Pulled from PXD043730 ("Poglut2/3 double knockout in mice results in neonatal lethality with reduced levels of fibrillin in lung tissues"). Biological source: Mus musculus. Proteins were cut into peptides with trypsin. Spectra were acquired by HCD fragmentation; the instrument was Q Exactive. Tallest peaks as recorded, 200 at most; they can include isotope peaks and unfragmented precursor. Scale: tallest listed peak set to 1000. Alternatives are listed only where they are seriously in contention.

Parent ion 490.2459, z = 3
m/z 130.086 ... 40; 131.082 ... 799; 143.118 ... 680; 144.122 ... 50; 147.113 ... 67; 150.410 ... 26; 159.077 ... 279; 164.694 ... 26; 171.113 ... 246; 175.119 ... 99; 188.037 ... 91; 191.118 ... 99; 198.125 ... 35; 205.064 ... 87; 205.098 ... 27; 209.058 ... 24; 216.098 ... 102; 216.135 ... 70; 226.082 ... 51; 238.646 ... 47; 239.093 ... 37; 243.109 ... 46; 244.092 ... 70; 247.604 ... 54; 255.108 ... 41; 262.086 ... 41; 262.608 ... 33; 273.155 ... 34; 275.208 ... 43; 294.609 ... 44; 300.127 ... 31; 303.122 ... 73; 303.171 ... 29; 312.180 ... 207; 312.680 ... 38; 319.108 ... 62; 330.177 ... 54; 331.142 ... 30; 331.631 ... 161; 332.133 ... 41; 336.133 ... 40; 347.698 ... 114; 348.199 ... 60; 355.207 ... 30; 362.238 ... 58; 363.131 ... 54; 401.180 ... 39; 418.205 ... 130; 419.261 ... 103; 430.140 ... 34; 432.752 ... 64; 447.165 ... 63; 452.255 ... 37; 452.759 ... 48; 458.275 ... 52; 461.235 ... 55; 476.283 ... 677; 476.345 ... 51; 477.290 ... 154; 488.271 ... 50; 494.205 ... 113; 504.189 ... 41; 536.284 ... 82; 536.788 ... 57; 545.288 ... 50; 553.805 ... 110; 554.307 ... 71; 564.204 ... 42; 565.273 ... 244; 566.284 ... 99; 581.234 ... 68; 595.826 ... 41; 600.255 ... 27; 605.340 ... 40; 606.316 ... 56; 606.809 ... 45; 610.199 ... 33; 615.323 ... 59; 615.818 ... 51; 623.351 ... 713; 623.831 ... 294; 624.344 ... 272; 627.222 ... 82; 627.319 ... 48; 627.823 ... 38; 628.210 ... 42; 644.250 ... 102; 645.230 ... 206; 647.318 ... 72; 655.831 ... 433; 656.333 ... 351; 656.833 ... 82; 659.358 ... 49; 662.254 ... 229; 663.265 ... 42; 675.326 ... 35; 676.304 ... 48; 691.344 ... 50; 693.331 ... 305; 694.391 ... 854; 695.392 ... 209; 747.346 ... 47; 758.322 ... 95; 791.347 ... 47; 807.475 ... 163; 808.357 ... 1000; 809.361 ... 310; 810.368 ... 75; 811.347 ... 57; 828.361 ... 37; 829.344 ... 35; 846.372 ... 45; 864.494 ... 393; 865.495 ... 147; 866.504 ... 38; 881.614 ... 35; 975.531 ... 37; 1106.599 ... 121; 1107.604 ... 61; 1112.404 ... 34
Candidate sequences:
  SAGM(ox)NQGLAFGGSKK 0.99
Modified residues: oxidation on M4
Monoisotopic mass: 1467.7140 Da
Precursor error: +1.3 ppm
Share of listed intensity explained: 66%
Bonds covered: 13 of 14
Taxon: Mus musculus
Fragment ions: y1 (147.11); y2 (275.21); y3 (362.24); y4 (419.26); y5 (476.28); y5^2 (238.65); y6 (623.35); y6^2 (312.18); y7 (694.39); y7^2 (347.70); y8 (807.48); y9 (864.49); y9^2 (432.75); y11 (1106.60); y11^2 (553.81); y12^2 (627.32); y13^2 (655.83); y14^2 (691.34); y14^3 (461.24); b2 (159.08); b3 (216.10); b4 (363.13); b7 (662.25); b9 (846.37); y1-17 (130.09); y5-18 (458.28); y6-18 (605.34); y6-18^2 (303.17); y10-17 (975.53); y10-17^2 (488.27); y11-17^2 (545.29); y13-64^2 (623.83); y13-17^2 (647.32); b7-18 (644.25); b7-17 (645.23); b8-17 (758.32); b9-18 (828.36); b9-17 (829.34); a2 (131.08); int GL-28 (143.12); int GL (171.11); int SK-18 (198.13); int GM(ox) (205.06); int FG (205.10); int SK (216.14); int NQ (243.11); int M(ox)N (262.09); int GSK (273.16); int GM(ox)N (319.11); int GGSK (330.18); int GM(ox)NQ (447.17); int GL-28 isotope (144.12); y6^2 isotope (312.68); y7^2 isotope (348.20); y5 isotope (477.29); y11^2 isotope (554.31); y12^2 isotope (627.82); y13^2 isotope (656.33); y13^2 2nd isotope (656.83); y7 isotope (695.39); y9 isotope (865.50); y9 2nd isotope (866.50); y11 isotope (1107.60)